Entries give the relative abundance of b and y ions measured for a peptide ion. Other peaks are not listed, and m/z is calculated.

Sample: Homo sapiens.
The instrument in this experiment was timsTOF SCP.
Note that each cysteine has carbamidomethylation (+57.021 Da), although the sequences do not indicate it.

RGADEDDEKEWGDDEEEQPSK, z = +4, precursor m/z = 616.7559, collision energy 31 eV
BEGIN PEAKS
MZ 961.411 INT 24 y8
MZ 938.859 INT 21 b16²⁺
MZ 910.876 INT 24 y15²⁺
MZ 888.333 INT 26 b8
MZ 874.338 INT 30 b15²⁺
MZ 846.384 INT 16 y7
MZ 809.816 INT 15 b14²⁺
MZ 759.290 INT 17 b7
MZ 752.303 INT 37 b13²⁺
MZ 717.341 INT 54 y6
MZ 694.789 INT 30 b12²⁺
MZ 666.279 INT 25 b11²⁺
MZ 644.263 INT 33 b6
MZ 588.299 INT 100 y5
MZ 573.239 INT 56 b10²⁺
MZ 529.237 INT 40 b5
MZ 508.718 INT 33 b9²⁺
MZ 481.209 INT 34 y8²⁺
MZ 459.256 INT 31 y4
MZ 400.194 INT 21 b4
MZ 331.198 INT 67 y3
END PEAKS

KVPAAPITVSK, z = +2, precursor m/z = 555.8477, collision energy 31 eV
BEGIN PEAKS
MZ 982.593 INT 58 y10
MZ 964.583 INT 54 b10
MZ 883.525 INT 100 y9
MZ 786.472 INT 82 y8
MZ 778.482 INT 54 b8
MZ 715.435 INT 79 y7
MZ 644.398 INT 74 y6
MZ 547.345 INT 10 y5
MZ 467.298 INT 22 b5
MZ 434.261 INT 48 y4
END PEAKS

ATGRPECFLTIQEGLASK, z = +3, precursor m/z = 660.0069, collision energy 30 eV
BEGIN PEAKS
MZ 1032.493 INT 18 b9
MZ 946.520 INT 16 y9
MZ 919.409 INT 5 b8
MZ 903.464 INT 46 y16²⁺
MZ 845.473 INT 63 y8
MZ 772.341 INT 18 b7
MZ 752.367 INT 52 b13²⁺
MZ 732.389 INT 38 y7
MZ 623.816 INT 49 b11²⁺
MZ 612.310 INT 47 b6
MZ 604.330 INT 100 y6
MZ 567.274 INT 74 b10²⁺
MZ 530.306 INT 76 y10²⁺
MZ 516.750 INT 76 b9²⁺
MZ 475.287 INT 55 y5
MZ 473.764 INT 65 y9²⁺
MZ 460.208 INT 36 b8²⁺
MZ 423.240 INT 72 y8²⁺
MZ 418.266 INT 68 y4
MZ 386.215 INT 48 b4
MZ 366.698 INT 76 y7²⁺
MZ 306.659 INT 47 b6²⁺
END PEAKS

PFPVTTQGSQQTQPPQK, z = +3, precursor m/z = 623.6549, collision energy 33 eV
BEGIN PEAKS
MZ 1043.516 INT 29 b10
MZ 1041.532 INT 28 y9
MZ 954.500 INT 31 y8
MZ 915.457 INT 10 b9
MZ 828.425 INT 34 b8
MZ 826.442 INT 36 y7
MZ 698.383 INT 53 y6
MZ 643.345 INT 58 b6
MZ 597.336 INT 48 y5
MZ 542.297 INT 36 b5
MZ 477.754 INT 58 y8²⁺
MZ 469.277 INT 100 y4
MZ 441.250 INT 72 b4
MZ 372.224 INT 39 y3
MZ 245.128 INT 39 b2
END PEAKS

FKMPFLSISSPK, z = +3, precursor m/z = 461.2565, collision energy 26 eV
BEGIN PEAKS
MZ 731.430 INT 50 y7
MZ 651.332 INT 51 b5
MZ 618.346 INT 100 y6
MZ 618.328 INT 47 b11²⁺
MZ 531.314 INT 81 y5
MZ 418.230 INT 81 y4
MZ 407.211 INT 48 b3
END PEAKS

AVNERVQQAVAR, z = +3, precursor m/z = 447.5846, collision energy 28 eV
BEGIN PEAKS
MZ 996.522 INT 19 b9
MZ 925.485 INT 7 b8
MZ 797.426 INT 14 b7
MZ 771.447 INT 14 y7
MZ 672.379 INT 19 y6
MZ 669.368 INT 15 b6
MZ 635.355 INT 24 y11²⁺
MZ 585.821 INT 100 y10²⁺
MZ 570.299 INT 24 b5
MZ 544.320 INT 27 y5
MZ 528.799 INT 29 y9²⁺
MZ 498.765 INT 32 b9²⁺
MZ 464.278 INT 31 y8²⁺
MZ 416.262 INT 24 y4
MZ 345.224 INT 29 y3
MZ 246.156 INT 29 y2
END PEAKS

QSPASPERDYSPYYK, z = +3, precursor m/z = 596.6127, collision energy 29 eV
BEGIN PEAKS
MZ 1475.680 INT 20 y12
MZ 935.415 INT 35 y7
MZ 830.386 INT 40 y14²⁺
MZ 821.363 INT 33 b14²⁺
MZ 820.388 INT 24 y6
MZ 786.870 INT 100 y13²⁺
MZ 739.831 INT 42 b13²⁺
MZ 738.344 INT 58 y12²⁺
MZ 702.825 INT 38 y11²⁺
MZ 659.309 INT 48 y10²⁺
MZ 657.324 INT 24 y5
MZ 610.783 INT 10 y9²⁺
MZ 609.773 INT 43 b11²⁺
MZ 570.292 INT 48 y4
MZ 546.261 INT 26 y8²⁺
MZ 473.239 INT 38 y3
MZ 310.176 INT 34 y2
MZ 285.650 INT 47 y4²⁺
END PEAKS

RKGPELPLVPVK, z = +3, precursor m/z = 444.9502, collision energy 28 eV
BEGIN PEAKS
MZ 990.609 INT 16 b9
MZ 891.541 INT 37 b8
MZ 765.523 INT 28 y7
MZ 681.404 INT 29 b6
MZ 652.439 INT 92 y6
MZ 568.320 INT 49 b5
MZ 555.386 INT 38 y5
MZ 496.313 INT 49 y9²⁺
MZ 495.808 INT 66 b9²⁺
MZ 446.274 INT 65 b8²⁺
MZ 442.302 INT 65 y4
MZ 389.732 INT 54 b7²⁺
MZ 343.234 INT 100 y3
MZ 341.206 INT 64 b6²⁺
MZ 326.723 INT 54 y6²⁺
MZ 285.203 INT 41 b2
MZ 284.664 INT 57 b5²⁺
MZ 246.181 INT 36 y2
END PEAKS

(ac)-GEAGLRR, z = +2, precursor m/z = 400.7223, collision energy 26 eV
BEGIN PEAKS
MZ 626.326 INT 92 b6
MZ 572.363 INT 100 y5
MZ 501.326 INT 66 y4
MZ 444.304 INT 60 y3
MZ 357.140 INT 29 b4
MZ 331.220 INT 91 y2
MZ 300.119 INT 43 b3
MZ 229.082 INT 33 b2
END PEAKS